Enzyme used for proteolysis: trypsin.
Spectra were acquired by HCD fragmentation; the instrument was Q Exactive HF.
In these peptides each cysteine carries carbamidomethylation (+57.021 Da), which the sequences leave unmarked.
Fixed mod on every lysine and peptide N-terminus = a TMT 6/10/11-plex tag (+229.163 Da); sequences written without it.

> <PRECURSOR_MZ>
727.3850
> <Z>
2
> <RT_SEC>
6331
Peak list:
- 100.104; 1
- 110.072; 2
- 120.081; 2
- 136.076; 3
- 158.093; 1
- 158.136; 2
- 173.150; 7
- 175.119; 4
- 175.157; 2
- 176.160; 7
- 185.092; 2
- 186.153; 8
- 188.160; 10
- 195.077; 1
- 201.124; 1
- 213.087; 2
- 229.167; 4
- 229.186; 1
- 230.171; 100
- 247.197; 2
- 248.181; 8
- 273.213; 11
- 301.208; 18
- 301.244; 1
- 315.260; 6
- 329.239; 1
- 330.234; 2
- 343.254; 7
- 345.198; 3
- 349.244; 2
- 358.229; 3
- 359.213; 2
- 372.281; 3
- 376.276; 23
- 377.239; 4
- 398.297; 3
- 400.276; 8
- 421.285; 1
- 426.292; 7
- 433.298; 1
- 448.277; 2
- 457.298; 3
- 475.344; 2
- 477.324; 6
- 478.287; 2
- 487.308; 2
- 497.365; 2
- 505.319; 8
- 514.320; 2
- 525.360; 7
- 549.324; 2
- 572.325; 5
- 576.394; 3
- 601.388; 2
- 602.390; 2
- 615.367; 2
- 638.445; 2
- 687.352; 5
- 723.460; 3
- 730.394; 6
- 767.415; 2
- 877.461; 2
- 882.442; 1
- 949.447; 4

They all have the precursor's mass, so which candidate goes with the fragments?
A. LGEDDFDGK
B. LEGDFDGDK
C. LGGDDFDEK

Answer: C, LGGDDFDEK. Number of matched b and y ions: 4 for A, 2 for B and 10 for C.

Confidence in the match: near certain, 99%
Annotation:
120.081 → imm(F)
230.171 → cleaved tag
315.260 → a1
343.254 → b1
372.281 → a2
376.276 → y1
400.276 → b2
457.298 → b3
487.308 → y2-H2O
505.319 → y2
572.325 → b4
687.352 → b5
767.415 → y4
882.442 → y5
949.447 → b7